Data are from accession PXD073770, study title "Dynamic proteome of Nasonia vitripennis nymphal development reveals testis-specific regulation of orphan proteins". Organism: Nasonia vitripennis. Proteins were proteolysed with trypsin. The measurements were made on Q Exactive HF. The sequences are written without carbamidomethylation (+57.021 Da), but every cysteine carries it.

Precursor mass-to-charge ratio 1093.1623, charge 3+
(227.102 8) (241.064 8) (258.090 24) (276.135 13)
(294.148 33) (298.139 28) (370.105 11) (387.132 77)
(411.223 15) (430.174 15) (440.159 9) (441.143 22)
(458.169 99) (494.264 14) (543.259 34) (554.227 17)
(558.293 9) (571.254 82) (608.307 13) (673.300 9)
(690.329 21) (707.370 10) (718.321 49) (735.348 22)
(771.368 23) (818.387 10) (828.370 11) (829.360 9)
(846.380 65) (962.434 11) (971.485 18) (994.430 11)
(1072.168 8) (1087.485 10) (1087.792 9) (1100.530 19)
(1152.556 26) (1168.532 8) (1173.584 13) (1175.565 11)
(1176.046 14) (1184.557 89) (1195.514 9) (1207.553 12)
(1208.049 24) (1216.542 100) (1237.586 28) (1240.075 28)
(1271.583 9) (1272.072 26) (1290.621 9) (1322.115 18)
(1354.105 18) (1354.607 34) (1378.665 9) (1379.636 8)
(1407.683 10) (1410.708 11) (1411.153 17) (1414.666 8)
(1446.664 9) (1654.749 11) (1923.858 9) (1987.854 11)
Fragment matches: 294.148 [y2 +M(ox)K], 494.264 [y4 +SI], 608.307 [y5 +N], 771.368 [y6 +Y], 971.485 [y8 +TV], 1100.530 [y9 +E], 1237.586 [y10 +H], 1407.683 [y12 +GI], 1654.749 [y14 +SC], 1987.854 [y17 +GM(ox)E], 994.430 [y17++], 1216.542 [y21++], 1354.105 [y23++ +FQ], 258.090 [b2 +CP], 387.132 [b3 +E], 458.169 [b4 +A], 571.254 [b5 +L], 718.321 [b6 +F], 846.380 [b7 +Q], 1290.621 [b11], 276.135 [y2-H2O], 707.370 [y6-CH4SO], 1173.584 [y10-CH4SO], 1923.858 [y17-CH4SO], 962.434 [y17-CH4SO++], 1207.553 [y21-H2O++], 1271.583 [y22-H2O++], 1272.072 [y22-NH3++], 1322.115 [y23-CH4SO++], 440.159 [b4-H2O], 828.370 [b7-H2O], 829.360 [b7-NH3], 1195.514 [b21-H2O++], 430.174 [a4], 543.259 [a5], 690.329 [a6], 818.387 [a7], 1087.485 [prec-NH3+++], 227.102 [PE internal], 298.139 [PEA internal], 411.223 [PEAL internal], 558.293 [PEALF internal], 1208.049 [y21-H2O++ M+1], 1354.607 [y23++ M+1]
Potential peptides:
* CPEALFQPSFLGM(ox)ESCGIHETVYNSIM(ox)K [0.99]
Modifications: oxidation on M13 and oxidation on M27
Calculated monoisotopic mass: 3276.4600 Da
Matched intensity: 76%
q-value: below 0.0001
Residues the ladder does not order: C1-P2, P8-L11, G12-E14, S15-C16, G17-I18, T21-V22, S25-I26, M27-K28